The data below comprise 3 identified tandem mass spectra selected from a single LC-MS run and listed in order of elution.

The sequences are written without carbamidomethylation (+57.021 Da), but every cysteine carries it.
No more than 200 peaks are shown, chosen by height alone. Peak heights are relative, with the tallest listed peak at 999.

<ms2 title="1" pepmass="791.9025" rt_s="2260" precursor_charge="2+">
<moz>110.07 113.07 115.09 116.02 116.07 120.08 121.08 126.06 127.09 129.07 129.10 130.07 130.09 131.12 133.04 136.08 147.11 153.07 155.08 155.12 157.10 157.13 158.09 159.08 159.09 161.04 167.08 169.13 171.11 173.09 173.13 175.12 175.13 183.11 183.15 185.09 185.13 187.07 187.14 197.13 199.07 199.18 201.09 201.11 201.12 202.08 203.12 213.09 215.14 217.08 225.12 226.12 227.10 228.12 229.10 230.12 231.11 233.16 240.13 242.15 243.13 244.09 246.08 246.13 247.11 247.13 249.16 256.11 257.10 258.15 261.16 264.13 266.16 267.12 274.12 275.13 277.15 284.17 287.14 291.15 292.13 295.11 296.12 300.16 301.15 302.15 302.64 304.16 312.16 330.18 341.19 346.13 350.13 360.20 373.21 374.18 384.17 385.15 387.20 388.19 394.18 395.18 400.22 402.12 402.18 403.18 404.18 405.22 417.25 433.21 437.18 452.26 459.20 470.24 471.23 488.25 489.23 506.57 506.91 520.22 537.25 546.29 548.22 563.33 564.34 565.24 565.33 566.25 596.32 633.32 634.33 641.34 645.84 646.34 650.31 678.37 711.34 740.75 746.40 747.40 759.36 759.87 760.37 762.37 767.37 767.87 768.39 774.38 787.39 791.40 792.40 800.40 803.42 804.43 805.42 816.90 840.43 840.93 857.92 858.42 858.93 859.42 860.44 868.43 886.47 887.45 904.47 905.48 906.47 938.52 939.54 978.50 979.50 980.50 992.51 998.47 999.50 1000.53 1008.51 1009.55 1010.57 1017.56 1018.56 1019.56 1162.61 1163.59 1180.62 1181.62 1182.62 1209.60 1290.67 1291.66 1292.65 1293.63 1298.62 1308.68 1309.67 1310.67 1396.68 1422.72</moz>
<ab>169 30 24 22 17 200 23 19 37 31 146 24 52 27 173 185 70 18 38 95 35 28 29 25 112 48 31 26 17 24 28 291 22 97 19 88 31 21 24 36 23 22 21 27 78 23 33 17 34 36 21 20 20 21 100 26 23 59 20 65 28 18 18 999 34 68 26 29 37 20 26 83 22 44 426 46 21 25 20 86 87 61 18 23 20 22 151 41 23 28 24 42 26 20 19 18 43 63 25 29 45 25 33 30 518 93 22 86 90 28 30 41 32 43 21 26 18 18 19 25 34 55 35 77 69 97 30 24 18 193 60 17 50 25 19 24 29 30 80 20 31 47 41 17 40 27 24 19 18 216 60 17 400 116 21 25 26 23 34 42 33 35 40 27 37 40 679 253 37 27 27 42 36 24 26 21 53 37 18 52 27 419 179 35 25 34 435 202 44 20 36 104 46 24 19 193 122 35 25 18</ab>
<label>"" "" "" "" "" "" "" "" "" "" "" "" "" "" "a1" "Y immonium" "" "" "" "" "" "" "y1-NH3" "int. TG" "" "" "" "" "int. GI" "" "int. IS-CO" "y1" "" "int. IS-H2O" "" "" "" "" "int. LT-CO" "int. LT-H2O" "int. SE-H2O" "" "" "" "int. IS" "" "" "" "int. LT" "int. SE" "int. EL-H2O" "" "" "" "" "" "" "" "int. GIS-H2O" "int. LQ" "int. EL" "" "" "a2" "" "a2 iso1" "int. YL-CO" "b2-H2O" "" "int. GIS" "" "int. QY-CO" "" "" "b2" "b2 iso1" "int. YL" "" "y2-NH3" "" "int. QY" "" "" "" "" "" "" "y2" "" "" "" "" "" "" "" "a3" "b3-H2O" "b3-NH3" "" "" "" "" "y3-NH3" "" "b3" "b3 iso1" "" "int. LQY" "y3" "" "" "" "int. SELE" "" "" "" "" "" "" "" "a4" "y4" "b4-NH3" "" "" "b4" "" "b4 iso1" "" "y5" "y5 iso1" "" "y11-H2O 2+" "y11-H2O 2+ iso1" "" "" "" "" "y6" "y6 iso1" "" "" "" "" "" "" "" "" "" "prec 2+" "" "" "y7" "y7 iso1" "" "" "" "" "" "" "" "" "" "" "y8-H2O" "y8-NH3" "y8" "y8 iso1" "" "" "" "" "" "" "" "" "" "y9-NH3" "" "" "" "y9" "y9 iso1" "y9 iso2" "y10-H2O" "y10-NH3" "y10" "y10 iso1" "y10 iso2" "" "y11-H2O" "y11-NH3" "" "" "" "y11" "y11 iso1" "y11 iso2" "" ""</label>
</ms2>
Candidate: CLQYLTGISELER with an M+1 precursor
Match confidence: very high, 99%
Close rivals: none

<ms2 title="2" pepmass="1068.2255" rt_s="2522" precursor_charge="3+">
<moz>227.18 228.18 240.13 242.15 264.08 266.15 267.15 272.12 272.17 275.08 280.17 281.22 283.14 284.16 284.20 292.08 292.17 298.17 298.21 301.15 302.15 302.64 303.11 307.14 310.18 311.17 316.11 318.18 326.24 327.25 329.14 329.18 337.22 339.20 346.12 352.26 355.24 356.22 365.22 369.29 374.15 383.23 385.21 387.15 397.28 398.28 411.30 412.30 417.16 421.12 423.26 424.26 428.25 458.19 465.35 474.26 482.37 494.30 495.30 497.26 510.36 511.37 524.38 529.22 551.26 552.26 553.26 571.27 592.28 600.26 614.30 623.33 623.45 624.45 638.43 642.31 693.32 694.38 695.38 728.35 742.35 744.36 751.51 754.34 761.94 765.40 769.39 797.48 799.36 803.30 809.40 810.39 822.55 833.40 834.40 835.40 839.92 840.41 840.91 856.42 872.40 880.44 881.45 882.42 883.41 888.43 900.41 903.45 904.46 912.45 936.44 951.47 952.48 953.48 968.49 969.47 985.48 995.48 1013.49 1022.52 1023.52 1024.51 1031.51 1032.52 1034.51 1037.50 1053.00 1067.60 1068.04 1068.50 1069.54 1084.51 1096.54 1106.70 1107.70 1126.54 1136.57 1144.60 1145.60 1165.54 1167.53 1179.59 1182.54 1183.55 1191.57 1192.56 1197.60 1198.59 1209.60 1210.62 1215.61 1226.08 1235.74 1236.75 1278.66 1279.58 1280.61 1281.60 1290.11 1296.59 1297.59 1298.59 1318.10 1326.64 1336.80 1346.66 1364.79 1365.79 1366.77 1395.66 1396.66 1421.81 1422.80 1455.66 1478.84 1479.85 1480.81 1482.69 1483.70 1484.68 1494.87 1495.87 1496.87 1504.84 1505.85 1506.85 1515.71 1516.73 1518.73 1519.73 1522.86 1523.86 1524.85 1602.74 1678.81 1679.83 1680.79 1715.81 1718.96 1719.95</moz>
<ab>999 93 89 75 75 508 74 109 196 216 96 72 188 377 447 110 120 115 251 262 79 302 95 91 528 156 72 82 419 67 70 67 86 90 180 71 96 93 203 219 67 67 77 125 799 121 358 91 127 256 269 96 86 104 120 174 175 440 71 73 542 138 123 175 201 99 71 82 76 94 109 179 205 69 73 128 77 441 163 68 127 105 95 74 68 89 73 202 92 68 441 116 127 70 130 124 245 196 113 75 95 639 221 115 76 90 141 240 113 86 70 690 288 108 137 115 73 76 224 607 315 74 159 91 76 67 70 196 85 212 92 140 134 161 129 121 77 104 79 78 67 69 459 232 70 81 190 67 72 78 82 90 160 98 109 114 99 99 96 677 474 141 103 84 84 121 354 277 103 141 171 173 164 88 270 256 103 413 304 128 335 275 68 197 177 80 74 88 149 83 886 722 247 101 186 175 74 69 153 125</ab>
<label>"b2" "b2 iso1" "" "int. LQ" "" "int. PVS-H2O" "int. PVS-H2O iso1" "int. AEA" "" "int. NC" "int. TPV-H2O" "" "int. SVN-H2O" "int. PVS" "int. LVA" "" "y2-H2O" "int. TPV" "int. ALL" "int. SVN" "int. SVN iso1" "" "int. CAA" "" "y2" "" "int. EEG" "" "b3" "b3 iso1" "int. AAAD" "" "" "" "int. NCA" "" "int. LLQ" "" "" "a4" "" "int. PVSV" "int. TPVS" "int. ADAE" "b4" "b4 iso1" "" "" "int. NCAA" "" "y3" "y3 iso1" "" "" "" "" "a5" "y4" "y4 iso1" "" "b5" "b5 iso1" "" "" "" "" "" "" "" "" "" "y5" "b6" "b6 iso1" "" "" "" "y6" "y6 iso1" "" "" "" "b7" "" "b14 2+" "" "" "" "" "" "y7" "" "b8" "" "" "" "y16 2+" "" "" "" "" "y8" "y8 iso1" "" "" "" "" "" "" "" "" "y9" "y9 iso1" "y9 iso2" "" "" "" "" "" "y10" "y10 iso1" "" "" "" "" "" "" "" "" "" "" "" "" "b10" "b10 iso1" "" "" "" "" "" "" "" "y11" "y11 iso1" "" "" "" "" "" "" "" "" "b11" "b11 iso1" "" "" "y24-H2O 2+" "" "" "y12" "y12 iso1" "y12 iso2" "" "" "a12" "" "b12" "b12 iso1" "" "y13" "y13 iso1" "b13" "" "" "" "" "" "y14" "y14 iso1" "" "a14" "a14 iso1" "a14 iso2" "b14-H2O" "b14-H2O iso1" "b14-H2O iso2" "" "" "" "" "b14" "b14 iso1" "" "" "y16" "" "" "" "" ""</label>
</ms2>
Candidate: ILVALLQAQREEGTPVSVNCAAADAEALYK with an M+2 precursor
Match confidence: very high, 99%
Close rivals: none

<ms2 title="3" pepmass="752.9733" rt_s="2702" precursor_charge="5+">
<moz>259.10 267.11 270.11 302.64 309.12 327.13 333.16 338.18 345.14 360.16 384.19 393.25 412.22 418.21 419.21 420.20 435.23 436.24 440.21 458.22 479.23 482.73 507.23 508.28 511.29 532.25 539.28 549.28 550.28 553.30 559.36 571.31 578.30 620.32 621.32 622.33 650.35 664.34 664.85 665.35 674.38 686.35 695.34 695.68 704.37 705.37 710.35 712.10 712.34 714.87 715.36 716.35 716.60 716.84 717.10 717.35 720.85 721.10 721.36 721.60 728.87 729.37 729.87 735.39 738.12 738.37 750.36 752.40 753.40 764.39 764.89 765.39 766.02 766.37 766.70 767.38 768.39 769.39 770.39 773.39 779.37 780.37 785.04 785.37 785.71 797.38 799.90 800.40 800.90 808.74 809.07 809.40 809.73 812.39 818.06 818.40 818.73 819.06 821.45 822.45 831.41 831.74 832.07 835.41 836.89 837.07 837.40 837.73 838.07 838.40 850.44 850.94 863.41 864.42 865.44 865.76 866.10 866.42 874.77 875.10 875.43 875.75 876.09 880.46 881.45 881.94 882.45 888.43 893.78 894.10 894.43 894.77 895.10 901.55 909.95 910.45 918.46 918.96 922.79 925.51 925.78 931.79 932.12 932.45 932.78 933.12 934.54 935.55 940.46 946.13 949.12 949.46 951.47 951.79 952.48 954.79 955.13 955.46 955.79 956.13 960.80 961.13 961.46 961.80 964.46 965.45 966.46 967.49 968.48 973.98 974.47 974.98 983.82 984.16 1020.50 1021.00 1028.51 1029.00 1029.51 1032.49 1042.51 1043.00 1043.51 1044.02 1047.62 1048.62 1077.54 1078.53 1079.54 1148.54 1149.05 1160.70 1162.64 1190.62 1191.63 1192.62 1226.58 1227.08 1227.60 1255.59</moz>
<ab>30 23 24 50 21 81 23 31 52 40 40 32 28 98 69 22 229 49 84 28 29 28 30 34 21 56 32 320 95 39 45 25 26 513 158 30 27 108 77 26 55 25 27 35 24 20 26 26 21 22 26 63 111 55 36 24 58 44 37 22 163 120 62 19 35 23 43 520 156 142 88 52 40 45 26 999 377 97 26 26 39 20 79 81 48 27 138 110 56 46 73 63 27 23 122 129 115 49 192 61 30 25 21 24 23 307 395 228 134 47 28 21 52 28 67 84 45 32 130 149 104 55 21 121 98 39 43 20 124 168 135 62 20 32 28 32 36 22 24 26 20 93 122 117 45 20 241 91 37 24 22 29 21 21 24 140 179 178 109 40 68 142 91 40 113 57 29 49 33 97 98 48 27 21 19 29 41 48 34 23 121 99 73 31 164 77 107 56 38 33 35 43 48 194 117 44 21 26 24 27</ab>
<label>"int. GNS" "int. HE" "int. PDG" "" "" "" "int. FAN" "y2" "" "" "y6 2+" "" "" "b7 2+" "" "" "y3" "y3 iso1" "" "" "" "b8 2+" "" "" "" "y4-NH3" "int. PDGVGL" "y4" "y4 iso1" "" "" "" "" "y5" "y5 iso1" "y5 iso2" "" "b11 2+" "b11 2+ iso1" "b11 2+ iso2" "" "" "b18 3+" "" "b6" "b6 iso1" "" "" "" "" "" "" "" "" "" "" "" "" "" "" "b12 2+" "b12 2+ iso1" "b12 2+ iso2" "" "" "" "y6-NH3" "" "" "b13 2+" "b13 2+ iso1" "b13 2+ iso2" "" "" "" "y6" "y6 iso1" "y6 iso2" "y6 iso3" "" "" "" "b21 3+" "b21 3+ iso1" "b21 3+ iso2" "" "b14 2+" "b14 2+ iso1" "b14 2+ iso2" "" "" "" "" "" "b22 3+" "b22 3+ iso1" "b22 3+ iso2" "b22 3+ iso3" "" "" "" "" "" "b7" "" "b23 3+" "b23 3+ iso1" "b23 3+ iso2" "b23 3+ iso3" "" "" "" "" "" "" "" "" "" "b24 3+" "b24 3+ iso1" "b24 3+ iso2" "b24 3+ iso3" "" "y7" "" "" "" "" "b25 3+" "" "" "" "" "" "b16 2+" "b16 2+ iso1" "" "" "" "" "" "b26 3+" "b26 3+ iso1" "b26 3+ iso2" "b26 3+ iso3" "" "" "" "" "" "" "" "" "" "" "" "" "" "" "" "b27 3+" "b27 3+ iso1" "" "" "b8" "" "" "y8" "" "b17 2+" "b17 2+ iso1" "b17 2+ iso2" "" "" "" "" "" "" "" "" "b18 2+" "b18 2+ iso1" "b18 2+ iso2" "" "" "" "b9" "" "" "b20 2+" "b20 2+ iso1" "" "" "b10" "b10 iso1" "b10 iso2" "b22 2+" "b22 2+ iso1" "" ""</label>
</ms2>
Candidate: RFDALTMELLHEAAYGQHPDGVGLGNSLFANPYR with an M+1 precursor
Match confidence: very high, 98%
Close rivals: none

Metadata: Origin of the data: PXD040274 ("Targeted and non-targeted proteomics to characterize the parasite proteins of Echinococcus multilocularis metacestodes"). Source species: Echinococcus multilocularis. Sample conditions: material: metacestode vesicle tissue; method: nanoLC C18, Q Exactive, data-dependent label-free. Digested with trypsin. Fragmentation was carried out by HCD.